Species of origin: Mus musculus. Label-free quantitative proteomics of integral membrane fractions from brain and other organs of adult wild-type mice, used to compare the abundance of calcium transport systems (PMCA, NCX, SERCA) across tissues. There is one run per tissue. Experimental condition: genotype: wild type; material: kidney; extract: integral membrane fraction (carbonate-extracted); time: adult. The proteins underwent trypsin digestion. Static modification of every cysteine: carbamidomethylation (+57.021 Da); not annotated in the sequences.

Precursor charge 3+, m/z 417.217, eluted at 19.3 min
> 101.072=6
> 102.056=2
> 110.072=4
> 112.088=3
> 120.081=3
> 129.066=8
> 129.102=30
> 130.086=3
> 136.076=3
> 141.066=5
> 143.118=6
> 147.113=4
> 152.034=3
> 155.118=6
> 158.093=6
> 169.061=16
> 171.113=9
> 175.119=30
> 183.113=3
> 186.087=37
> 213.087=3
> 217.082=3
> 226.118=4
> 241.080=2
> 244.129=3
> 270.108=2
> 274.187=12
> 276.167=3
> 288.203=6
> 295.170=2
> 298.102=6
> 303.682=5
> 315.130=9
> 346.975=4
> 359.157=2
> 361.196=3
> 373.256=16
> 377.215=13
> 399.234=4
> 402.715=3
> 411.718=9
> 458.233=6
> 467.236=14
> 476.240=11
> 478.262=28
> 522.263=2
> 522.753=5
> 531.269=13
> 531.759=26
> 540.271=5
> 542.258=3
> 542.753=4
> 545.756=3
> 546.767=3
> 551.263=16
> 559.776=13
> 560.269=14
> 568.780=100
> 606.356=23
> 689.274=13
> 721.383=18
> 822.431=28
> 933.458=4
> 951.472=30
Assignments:
m/z 175.119: y1
m/z 276.167: y2
m/z 377.215: y3
m/z 478.262: y4
m/z 606.356: y5
m/z 303.682: y5²⁺
m/z 721.383: y6
m/z 361.196: y6²⁺
m/z 822.431: y7
m/z 411.718: y7²⁺
m/z 951.472: y8
m/z 476.240: y8²⁺
m/z 540.271: y9²⁺
m/z 568.780: y10²⁺
m/z 171.113: b2
m/z 158.093: y1-NH3
m/z 295.170: y5-NH3²⁺
m/z 402.715: y7-H2O²⁺
m/z 933.458: y8-H2O
m/z 467.236: y8-H2O²⁺
m/z 531.269: y9-H2O²⁺
m/z 531.759: y9-NH3²⁺
m/z 559.776: y10-H2O²⁺
m/z 560.269: y10-NH3²⁺
m/z 143.118: a2
m/z 186.087: GQ internal
m/z 217.082: TD internal
m/z 244.129: DK internal
m/z 315.130: GQE internal
m/z 359.157: QET internal
m/z 101.072: immonium Q
m/z 102.056: immonium E
m/z 112.088: immonium R-NH3
Suggested sequence: IGQETDKTTTR (very strong)
Mods: none
Elemental formula: C50H88N16O21
Calculated monoisotopic mass: 1248.6310 Da
Intensity explained: 70%
Bonds covered: 10 of 10
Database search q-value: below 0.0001
Source protein: Nck-associated protein 1 (Nckap1, P28660)
Location: 1069-1079
Taxon: Mus musculus
Order taken from the database: none